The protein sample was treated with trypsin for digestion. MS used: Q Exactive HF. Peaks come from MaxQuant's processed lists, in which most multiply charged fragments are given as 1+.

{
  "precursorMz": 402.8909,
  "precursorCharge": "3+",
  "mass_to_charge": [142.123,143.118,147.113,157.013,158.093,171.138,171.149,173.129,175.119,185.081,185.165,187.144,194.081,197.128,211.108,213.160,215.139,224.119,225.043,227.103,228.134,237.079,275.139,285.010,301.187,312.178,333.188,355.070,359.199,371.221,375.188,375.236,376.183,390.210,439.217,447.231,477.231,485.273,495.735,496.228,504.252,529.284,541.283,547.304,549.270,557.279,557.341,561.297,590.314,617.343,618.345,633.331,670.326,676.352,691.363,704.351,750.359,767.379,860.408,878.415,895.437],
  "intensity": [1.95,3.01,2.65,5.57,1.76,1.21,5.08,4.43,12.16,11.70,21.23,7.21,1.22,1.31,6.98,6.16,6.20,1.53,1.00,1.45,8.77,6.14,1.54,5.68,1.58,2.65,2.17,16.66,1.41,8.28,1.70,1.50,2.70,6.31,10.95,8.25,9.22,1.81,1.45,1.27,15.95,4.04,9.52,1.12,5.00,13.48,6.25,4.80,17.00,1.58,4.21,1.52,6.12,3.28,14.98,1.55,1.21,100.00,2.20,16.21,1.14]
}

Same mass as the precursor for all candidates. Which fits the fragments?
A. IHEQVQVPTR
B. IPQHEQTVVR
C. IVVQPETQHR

C, sequence IVVQPETQHR.

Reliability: confident, 99%
Ions assigned:
158.093	y1-NH3
175.119	y1
185.165	a2
213.160	b2
227.103	internal PE
228.134	internal VQ
312.178	y2
375.188	y6-H2O(2+)
439.217	y7-H2O(2+)
541.283	y4
670.326	y5
750.359	y6-NH3
767.379	y6
878.415	y7-NH3
895.437	y7